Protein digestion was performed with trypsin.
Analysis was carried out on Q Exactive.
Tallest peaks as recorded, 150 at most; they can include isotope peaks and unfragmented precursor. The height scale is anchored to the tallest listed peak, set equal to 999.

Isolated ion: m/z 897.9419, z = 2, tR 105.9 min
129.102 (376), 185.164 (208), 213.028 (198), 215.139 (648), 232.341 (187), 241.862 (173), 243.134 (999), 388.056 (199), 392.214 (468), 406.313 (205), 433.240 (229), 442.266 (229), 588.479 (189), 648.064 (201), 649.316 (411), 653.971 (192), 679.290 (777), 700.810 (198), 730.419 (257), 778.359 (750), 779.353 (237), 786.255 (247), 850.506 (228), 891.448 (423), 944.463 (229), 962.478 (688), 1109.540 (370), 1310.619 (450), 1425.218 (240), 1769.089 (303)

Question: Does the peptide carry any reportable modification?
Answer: None to report.

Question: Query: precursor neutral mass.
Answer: In daltons, 1793.869, from (m/z − 1.00728) × 2.

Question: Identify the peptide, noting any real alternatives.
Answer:
1) ELLESNFALVGDDGTSK (prob. 99%)

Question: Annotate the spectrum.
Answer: 129.102 y1-H2O; 215.139 a2; 243.134 b2; 392.214 y4; 679.290 y7; 778.359 y8; 891.448 y9; 944.463 y10-H2O; 962.478 y10; 1109.540 y11; 1310.619 y13

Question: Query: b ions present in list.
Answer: b2.

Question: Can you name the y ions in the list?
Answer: y4, y7, y8, y9, y10, y11 and y13.

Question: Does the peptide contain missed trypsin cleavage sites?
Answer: No missed sites.

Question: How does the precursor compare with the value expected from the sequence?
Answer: We calculate m/z 897.9414, so the error is +0.5 ppm.